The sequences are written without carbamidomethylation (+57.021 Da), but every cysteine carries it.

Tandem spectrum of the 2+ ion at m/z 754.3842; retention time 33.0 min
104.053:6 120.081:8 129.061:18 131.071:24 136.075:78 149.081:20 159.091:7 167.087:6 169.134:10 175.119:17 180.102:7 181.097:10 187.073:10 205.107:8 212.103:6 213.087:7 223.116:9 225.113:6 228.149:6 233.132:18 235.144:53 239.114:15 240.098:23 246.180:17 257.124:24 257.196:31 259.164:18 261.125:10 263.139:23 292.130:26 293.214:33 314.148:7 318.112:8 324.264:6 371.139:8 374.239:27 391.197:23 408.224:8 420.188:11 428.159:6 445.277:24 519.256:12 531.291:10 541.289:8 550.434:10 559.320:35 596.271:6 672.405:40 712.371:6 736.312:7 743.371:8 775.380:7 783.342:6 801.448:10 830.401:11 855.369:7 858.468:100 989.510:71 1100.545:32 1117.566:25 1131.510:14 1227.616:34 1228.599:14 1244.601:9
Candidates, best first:
1. VYQQMGEINAGAVK, probability 0.99
PTMs: none
Molecular formula: C65H106N18O21S
Cleavages seen: 10 of 13
From protein: Flotillin-like (LOC112279434, A0A2K1KVH5)
Position in protein: 413-426
Stretches of unproven order: V1-Y2, G11-A12, V13-K14
Fragment ions:
858.468  y9
136.075  immonium Y
989.510  y10
235.144  a2
672.405  y7
559.320  y6
1227.616  y12-H2O
1100.545  y11-NH3
374.239  y4
292.130  internal YQ
1117.566  y11
257.124  internal QQ
445.277  y5
263.139  b2
391.197  b3
246.180  y2
1228.599  y12-NH3
519.256  b4
420.188  internal YQQ
187.073  internal GE
801.448  y8
318.112  internal MGE
314.148  internal NAGA
104.053  immonium M

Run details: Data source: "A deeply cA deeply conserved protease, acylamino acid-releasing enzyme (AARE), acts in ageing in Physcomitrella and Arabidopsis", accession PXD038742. Protonema extracts; anti-GFP (GFP-Trap) immunoprecipitation of Citrine-tagged AARE; SDS-PAGE band excision or on-bead trypsin digestion, C18 StageTips; nanoLC-MS/MS on Orbitrap Q Exactive Plus; Mascot and MaxQuant label-free quantification. Sample conditions: organism: Physcomitrella patens. Proteolysis: trypsin.